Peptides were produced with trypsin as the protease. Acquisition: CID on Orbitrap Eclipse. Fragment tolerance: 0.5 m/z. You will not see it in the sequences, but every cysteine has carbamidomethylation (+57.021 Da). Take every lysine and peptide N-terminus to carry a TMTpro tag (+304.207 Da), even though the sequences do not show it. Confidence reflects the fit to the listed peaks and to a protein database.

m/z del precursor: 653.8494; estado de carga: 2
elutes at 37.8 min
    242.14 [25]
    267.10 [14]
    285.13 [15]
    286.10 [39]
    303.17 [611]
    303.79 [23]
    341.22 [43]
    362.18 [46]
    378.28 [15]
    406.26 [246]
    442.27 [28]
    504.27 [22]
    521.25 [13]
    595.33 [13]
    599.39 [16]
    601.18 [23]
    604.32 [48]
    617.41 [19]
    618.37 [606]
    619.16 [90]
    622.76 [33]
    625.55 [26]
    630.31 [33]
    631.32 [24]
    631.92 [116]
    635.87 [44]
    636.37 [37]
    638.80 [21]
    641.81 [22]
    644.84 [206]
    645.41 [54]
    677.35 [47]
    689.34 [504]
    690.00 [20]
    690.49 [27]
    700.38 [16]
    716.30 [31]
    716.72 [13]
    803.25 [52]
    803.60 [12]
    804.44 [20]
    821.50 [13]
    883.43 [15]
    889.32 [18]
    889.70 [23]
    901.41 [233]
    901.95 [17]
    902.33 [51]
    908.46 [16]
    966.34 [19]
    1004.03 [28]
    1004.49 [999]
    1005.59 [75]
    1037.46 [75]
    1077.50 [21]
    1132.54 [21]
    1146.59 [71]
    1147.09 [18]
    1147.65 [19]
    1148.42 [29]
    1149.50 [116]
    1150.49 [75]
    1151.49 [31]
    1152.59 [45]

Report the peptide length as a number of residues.
It has 9 residues.

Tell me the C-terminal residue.
Arginine (R)

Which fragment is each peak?
303.17 = y2 +QR, 689.34 = y6, 901.41 = y8 +PD, 406.26 = b1 +T, 618.37 = b3 +PD, 1004.49 = b7, 1132.54 = b8 +Q, 286.10 = y2-NH3, 883.43 = y8-H2O, 378.28 = a1, 644.84 = precursor-H2O^2, 1005.59 = b7 13C

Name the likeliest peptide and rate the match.
TPDGTIDQR
Confidence: confident
Close rivals: none close

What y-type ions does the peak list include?
y2, y6 and y8.

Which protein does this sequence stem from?
Succinate dehydrogenase flavoprotein subunit (J4032_04535, A0ABY3WM14), residues 106 to 114; number of other genes with the same peptide: 1.

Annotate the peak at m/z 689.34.
It is y6 at m/z 689.34: the last 6 residues (GTIDQR), charge 1+.

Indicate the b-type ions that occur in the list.
b1, b3, b7 and b8.